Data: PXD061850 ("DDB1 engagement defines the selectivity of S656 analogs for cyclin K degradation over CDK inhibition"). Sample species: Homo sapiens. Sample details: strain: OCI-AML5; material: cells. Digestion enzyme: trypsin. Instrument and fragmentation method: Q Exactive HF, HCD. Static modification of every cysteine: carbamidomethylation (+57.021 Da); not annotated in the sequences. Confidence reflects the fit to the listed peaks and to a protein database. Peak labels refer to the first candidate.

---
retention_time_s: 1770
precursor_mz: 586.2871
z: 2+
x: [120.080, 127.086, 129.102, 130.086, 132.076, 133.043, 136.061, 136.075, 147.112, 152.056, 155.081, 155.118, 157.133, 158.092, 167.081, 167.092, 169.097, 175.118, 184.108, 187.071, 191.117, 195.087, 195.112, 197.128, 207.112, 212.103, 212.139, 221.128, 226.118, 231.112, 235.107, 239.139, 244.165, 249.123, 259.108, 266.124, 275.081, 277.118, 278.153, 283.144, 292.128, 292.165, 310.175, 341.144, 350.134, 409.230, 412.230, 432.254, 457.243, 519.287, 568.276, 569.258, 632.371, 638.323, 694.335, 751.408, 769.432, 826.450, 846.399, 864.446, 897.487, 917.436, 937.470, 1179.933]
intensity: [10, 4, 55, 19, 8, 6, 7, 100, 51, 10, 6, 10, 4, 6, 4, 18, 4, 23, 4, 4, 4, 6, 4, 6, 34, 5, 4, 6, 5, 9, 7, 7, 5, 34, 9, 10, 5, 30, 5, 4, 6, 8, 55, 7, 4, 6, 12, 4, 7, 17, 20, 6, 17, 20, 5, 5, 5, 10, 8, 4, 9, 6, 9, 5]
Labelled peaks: 175.118 is y1 +R, 432.254 is y4 +GSL, 519.287 is y5 +S, 632.371 is y6 +L, 769.432 is y7 +H, 826.450 is y8 +G, 897.487 is y9 +A, 275.081 is b2 +NC, 158.092 is y1-NH3, 133.043 is C(cam) immonium
Call: NCAGHLSGSLR, 0.90
Molecular formula: C46H78N18O16S
Monoisotopic mass: 1170.5564 Da
Cleavages seen: 7 of 10
Protein: WD repeat- and FYVE domain-containing protein 4 (WDFY4, Q6ZS81)
Protein positions: 1335-1345
Organism: Homo sapiens
Observed mass: 1170.560 Da
Order not fixed by the main ion series: N1-C2, G8-L10